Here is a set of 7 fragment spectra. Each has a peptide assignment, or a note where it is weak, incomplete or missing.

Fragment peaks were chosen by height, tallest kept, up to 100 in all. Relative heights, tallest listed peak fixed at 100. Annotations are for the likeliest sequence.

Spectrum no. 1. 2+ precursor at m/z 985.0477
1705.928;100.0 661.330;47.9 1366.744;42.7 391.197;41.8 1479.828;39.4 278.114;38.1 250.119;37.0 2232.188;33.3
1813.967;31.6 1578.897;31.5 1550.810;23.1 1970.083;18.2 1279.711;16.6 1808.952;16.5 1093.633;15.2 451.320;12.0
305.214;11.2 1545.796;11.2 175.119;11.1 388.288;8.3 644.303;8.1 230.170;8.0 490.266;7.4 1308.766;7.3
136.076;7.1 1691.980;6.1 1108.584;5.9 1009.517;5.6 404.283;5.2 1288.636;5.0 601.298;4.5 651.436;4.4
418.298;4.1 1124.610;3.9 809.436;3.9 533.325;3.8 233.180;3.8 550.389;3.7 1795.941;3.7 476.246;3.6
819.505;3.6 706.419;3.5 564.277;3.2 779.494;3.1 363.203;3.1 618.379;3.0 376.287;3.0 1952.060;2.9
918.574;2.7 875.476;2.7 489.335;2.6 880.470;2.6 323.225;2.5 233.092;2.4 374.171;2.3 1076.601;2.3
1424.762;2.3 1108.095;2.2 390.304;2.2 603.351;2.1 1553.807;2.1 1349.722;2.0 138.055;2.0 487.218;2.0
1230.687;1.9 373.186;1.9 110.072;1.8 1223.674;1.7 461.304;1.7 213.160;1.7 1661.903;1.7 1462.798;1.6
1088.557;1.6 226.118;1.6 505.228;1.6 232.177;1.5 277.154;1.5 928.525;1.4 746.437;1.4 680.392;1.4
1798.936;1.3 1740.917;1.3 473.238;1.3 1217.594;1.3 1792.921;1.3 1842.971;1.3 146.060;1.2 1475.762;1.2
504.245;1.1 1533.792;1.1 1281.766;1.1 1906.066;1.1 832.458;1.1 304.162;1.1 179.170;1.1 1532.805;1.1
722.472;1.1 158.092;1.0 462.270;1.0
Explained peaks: 175.119 (y1 +R); 304.162 (y2 +E); 564.277 (y4 +PY); 661.330 (y5 +P); 1093.633 (y6 +K(tmtpro)); 1279.711 (y7 +W); 1366.744 (y8 +S); 1479.828 (y9 +L); 1578.897 (y10 +V); 1691.980 (y11 +I); 278.114 (b2 +NY); 391.197 (b3 +I); 490.266 (b4 +V); 603.351 (b5 +L); 1308.766 (b8 +SWK(tmtpro)); 158.092 (y1-NH3); 644.303 (y5-NH3); 1076.601 (y6-NH3); 1349.722 (y8-NH3); 1462.798 (y9-NH3); 373.186 (b3-H2O); 374.171 (b3-NH3); 473.238 (b4-NH3); 250.119 (a2); 363.203 (a3); 462.270 (a4); 213.160 (internal IV); 277.154 (internal YI); 487.218 (internal PPYE); 706.419 (internal SWK(tmtpro)); 819.505 (internal LSWK(tmtpro)); 136.076 (immonium Y); 305.214 (tag ion)
Shortlist: {"NYIVLSWK(tmtpro)PPYER": "very strong, 99%"}
PTMs: a TMTpro tag on K8
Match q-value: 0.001
Species: Python bivittatus
Order not fixed by the main ion series: N1-Y2, P10-Y11

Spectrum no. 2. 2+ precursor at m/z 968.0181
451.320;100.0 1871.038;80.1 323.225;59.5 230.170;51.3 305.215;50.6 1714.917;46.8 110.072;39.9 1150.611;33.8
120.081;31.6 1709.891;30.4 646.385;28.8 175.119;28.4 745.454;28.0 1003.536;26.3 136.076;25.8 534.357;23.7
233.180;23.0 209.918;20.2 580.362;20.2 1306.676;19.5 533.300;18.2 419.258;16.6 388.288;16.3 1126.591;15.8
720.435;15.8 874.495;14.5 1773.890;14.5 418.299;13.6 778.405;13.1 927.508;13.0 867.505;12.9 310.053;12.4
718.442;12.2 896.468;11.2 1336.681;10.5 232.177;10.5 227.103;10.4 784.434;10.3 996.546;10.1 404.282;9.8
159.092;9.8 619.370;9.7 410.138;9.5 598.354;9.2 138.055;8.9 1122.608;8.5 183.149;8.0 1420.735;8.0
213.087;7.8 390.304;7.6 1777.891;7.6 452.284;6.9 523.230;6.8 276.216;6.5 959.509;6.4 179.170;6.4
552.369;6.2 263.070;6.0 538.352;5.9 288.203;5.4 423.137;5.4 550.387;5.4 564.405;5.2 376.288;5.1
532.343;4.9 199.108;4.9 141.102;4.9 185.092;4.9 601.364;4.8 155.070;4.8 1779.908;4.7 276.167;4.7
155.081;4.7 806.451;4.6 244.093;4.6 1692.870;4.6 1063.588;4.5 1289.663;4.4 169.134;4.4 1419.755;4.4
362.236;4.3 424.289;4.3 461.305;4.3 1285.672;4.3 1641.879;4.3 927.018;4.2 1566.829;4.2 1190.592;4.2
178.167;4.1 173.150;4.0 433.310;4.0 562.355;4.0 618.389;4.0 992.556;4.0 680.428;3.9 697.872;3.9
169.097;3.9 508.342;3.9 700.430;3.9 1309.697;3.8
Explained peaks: 451.320 (y1 +K(tmtpro)); 598.354 (y2 +M(ox)); 784.434 (y3 +W); 419.258 (b1 +(tmtpro)-N); 533.300 (b2 +N); 646.385 (b3 +L); 745.454 (b4 +V); 874.495 (b5 +E); 1003.536 (b6 +E); 1150.611 (b7 +F); 1336.681 (b8 +W); 433.310 (y1-H2O); 534.357 (y2-CH4SO); 720.435 (y3-CH4SO); 867.505 (y4-CH4SO); 996.546 (y5-CH4SO); 618.389 (a3); 1122.608 (a7); 120.081 (immonium F); 159.092 (immonium W); 305.215 (tag ion)
Shortlist: {"(tmtpro)-NNLVEEFWM(ox)K(tmtpro) picked at isotope +1": "very strong, 99%"}
PTMs: a TMTpro tag on the N-terminus, oxidation on M9 and a TMTpro tag on K10
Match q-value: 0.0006
Species: Python bivittatus
Order not fixed by the main ion series: none

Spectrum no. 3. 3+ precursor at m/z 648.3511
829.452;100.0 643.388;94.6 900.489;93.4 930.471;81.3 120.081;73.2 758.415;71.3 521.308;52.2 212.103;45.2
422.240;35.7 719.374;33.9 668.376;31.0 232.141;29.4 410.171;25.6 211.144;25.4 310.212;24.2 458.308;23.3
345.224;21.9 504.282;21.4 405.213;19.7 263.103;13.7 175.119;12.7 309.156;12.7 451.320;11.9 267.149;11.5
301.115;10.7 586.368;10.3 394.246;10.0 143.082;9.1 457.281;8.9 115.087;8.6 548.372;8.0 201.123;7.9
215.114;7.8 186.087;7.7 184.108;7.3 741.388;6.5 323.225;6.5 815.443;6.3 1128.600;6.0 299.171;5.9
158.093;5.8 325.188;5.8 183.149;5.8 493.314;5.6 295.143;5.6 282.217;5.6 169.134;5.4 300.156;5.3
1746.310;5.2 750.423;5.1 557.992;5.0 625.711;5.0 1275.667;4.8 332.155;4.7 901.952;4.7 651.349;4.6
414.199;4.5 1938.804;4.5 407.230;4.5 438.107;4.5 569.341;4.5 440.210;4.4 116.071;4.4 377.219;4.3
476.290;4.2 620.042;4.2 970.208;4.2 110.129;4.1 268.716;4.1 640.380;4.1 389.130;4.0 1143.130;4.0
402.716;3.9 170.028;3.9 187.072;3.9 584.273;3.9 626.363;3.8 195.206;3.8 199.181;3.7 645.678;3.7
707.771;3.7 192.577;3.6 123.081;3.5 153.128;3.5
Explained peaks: 175.119 (y1 +R); 232.141 (y2 +G); 345.224 (y3 +L); 458.308 (y4 +L); 586.368 (y5 +Q); 643.388 (y6 +G); 758.415 (y7 +D); 829.452 (y8 +A); 900.489 (y9 +A); 1128.600 (y11 +DI); 1275.667 (y12 +F); 212.103 (b2 +PN); 309.156 (b3 +P); 422.240 (b4 +L); 521.308 (b5 +V); 668.376 (b6 +F); 815.443 (b7 +F); 930.471 (b8 +D); 158.093 (y1-NH3); 215.114 (y2-NH3); 569.341 (y5-NH3); 626.363 (y6-NH3); 741.388 (y7-NH3); 405.213 (b4-NH3); 504.282 (b5-NH3); 651.349 (b6-NH3); 184.108 (a2); 394.246 (a4); 493.314 (a5); 640.380 (a6); 115.087 (internal AA-CO); 143.082 (internal AA); 183.149 (internal PL-CO); 186.087 (internal GQ); 187.072 (internal AD); 211.144 (internal PL); 263.103 (internal FD); 267.149 (internal FF-CO); 295.143 (internal FF); 299.171 (internal GQL); 300.156 (internal DIA); 301.115 (internal DGQ); 310.212 (internal PLV); 325.188 (internal NPL); 410.171 (internal FFD); 414.199 (internal DGQL); 457.281 (internal PLVF); 719.374 (internal PLVFFD); 120.081 (immonium F)
Shortlist: {"PNPLVFFDIAADGQLLGR": "very strong, 99%"}
PTMs: none
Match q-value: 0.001
Species: Python bivittatus
Order not fixed by the main ion series: P1-N2

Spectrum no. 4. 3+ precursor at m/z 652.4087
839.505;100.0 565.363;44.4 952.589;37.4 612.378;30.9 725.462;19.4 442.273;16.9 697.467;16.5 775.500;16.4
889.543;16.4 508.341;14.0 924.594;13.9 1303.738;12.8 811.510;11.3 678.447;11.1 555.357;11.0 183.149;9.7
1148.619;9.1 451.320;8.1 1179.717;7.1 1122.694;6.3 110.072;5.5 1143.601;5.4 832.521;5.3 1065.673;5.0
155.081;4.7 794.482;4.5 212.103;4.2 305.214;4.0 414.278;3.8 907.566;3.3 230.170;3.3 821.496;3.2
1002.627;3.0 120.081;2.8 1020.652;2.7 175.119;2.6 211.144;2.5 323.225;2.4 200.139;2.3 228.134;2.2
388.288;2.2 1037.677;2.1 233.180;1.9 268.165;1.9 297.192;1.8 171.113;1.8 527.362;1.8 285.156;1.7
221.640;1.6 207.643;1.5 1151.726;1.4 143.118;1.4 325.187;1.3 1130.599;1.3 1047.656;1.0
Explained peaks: 451.320 (y1 +K(tmtpro)); 508.341 (y2 +G); 565.363 (y3 +G); 678.447 (y4 +L); 775.500 (y5 +P); 832.521 (y6 +G); 889.543 (y7 +G); 1002.627 (y8 +L); 442.273 (b1 +(tmtpro)-H); 221.640 (b1²⁺); 555.357 (b2 +L); 612.378 (b3 +G); 725.462 (b4 +I); 839.505 (b5 +N); 952.589 (b6 +L); 1065.673 (b7 +L); 1122.694 (b8 +G); 1179.717 (b9 +G); 821.496 (b5-H2O); 1047.656 (b7-H2O); 414.278 (a1); 527.362 (a2); 697.467 (a4); 811.510 (a5); 924.594 (a6); 1037.677 (a7); 1151.726 (a9); 143.118 (internal LG-CO); 155.081 (internal GP); 171.113 (internal LG); 183.149 (internal PL-CO); 200.139 (internal IN-CO); 211.144 (internal PL); 212.103 (internal GGP); 228.134 (internal IN); 268.165 (internal GPL); 285.156 (internal GIN); 325.187 (internal LGGP); 110.072 (immonium H); 305.214 (tag ion)
Shortlist: {"(tmtpro)-HLGINLLGGPLGGK(tmtpro) picked at isotope +1": "very strong, 99%"}
PTMs: a TMTpro tag on the N-terminus and a TMTpro tag on K14
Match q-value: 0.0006
Species: Python bivittatus
Order not fixed by the main ion series: none

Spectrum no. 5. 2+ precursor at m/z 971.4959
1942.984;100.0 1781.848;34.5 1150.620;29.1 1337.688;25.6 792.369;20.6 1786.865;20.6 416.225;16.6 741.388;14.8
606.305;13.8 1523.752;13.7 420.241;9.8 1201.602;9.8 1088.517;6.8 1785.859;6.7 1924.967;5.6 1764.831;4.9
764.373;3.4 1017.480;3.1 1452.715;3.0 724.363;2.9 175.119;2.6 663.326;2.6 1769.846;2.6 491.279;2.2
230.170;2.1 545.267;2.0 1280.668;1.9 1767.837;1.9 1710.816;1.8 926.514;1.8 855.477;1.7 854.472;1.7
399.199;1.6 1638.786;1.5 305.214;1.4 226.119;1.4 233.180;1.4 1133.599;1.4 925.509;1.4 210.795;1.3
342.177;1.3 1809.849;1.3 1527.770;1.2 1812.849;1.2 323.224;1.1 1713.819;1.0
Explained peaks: 175.119 (y1 +R); 416.225 (y4 +GPS); 545.267 (y5 +E); 741.388 (y7 +PV); 854.472 (y8 +L); 925.509 (y9 +A); 1150.620 (y11 +PQ); 420.241 (b1 +(tmtpro)-D); 491.279 (b2 +A); 606.305 (b3 +D); 663.326 (b4 +G); 792.369 (b5 +Q(deam)); 1017.480 (b7 +PQ); 1088.517 (b8 +A); 1201.602 (b9 +L); 342.177 (y3-NH3); 399.199 (y4-NH3); 724.363 (y7-NH3); 1133.599 (y11-NH3); 764.373 (a5); 305.214 (tag ion); 855.477 (y8 13C)
Shortlist: {"(tmtpro)-DADGQ(deam)PQALPVEGPSR": "very strong, 99%"}
PTMs: a TMTpro tag on the N-terminus and deamidation on Q5
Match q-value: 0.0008
Species: Python bivittatus
Order not fixed by the main ion series: P6-Q7, P10-V11, G13-S15

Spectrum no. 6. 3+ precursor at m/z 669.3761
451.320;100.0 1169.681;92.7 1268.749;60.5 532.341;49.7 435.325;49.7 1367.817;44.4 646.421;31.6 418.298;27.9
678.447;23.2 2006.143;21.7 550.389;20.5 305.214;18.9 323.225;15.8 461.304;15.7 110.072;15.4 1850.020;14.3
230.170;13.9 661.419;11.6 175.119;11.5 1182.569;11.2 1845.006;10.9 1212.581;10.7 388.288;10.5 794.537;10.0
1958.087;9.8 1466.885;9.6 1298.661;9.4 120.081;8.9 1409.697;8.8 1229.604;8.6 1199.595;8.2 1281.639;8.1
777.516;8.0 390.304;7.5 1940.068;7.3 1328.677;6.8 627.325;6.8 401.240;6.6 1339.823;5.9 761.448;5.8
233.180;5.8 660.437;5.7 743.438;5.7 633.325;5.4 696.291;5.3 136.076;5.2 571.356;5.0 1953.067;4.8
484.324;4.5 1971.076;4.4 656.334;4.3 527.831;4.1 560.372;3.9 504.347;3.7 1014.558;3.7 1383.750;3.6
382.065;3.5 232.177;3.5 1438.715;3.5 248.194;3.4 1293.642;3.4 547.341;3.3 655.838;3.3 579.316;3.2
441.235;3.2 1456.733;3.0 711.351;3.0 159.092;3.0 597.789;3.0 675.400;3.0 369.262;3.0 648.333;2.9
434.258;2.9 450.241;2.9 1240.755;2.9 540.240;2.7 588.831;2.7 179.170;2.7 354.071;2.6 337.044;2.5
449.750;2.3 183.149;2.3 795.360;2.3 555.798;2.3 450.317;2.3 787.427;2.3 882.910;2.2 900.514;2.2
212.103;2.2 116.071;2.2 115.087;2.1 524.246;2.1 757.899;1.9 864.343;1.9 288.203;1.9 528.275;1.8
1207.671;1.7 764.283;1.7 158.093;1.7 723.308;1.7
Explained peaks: 451.320 (y1 +K(tmtpro)); 550.389 (y2 +V); 678.447 (y3 +Q); 777.516 (y4 +V); 588.831 (y7²⁺ +LFD(al)); 418.298 (b1 +(tmtpro)-I); 532.341 (b2 +N); 743.438 (b4 +PN); 1229.604 (b8); 1328.677 (b9 +V); 1456.733 (b10 +Q); 660.437 (y3-H2O); 661.419 (y3-NH3); 449.750 (y5-H2O²⁺); 450.241 (y5-NH3²⁺); 1212.581 (b8-NH3); 1438.715 (b10-H2O); 390.304 (a1); 504.347 (a2); 120.081 (immonium F); 305.214 (tag ion)
Shortlist: {"(tmtpro)-INPNSLFDVQVK(tmtpro), carrying an aluminium ion in place of three protons (+23.958 Da) at an undetermined site": "strong, 90%"}

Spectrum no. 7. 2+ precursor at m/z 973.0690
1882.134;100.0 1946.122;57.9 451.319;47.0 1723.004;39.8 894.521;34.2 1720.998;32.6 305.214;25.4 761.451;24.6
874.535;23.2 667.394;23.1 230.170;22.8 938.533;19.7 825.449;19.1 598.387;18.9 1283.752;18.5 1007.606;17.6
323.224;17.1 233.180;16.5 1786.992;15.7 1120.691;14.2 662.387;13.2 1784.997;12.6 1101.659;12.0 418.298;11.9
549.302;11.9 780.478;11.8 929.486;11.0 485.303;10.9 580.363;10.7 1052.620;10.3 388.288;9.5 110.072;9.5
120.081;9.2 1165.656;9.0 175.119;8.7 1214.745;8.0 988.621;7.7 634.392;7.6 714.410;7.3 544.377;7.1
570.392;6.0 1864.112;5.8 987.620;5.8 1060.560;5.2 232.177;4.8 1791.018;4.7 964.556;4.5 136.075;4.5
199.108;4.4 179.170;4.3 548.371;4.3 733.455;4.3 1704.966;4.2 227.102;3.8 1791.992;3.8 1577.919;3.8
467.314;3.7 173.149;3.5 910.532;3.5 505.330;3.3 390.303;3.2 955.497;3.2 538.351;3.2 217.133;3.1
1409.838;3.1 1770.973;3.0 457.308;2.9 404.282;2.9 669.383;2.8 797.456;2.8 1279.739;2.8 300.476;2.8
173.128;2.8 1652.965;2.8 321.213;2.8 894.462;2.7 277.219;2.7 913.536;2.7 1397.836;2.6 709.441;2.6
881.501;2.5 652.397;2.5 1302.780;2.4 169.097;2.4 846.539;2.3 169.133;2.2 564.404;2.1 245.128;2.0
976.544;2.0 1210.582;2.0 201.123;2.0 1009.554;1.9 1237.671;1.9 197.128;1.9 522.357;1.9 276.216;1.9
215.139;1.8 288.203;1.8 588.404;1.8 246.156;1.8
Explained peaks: 451.319 (y1 +K(tmtpro)); 580.363 (y2 +E); 667.394 (y3 +S); 780.478 (y4 +L); 894.521 (y5 +N); 1007.606 (y6 +I); 1120.691 (y7 +L); 1283.752 (y8 +Y); 549.302 (b2 +(tmtpro)-PM(ox)); 662.387 (b3 +I); 825.449 (b4 +Y); 938.533 (b5 +L); 1165.656 (b7 +IN); 485.303 (b2-CH4SO); 598.387 (b3-CH4SO); 761.451 (b4-CH4SO); 874.535 (b5-CH4SO); 987.620 (b6-CH4SO); 1101.659 (b7-CH4SO); 1214.745 (b8-CH4SO); 634.392 (a3); 797.456 (a4); 910.532 (a5); 964.556 (p-NH3²⁺); 136.075 (immonium Y); 305.214 (tag ion)
Shortlist: {"(tmtpro)-PM(ox)IYLINLSEK(tmtpro)": "moderate, 80%", "(tmtpro)-P(ox)MIYLINLSEK(tmtpro)": "very weak, 15%"}
The doubt is over which residue is modified.
Species: Python bivittatus

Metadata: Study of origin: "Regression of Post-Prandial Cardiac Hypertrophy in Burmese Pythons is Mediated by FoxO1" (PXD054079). Species: Python bivittatus. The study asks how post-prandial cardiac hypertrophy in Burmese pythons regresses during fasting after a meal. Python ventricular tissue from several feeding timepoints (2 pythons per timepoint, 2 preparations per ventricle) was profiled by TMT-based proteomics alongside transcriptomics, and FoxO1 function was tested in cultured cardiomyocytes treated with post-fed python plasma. The enzyme used for digestion was trypsin. MS/MS acquired on Q Exactive HF-X. Peaks come from MaxQuant's processed lists, in which most multiply charged fragments are given as 1+.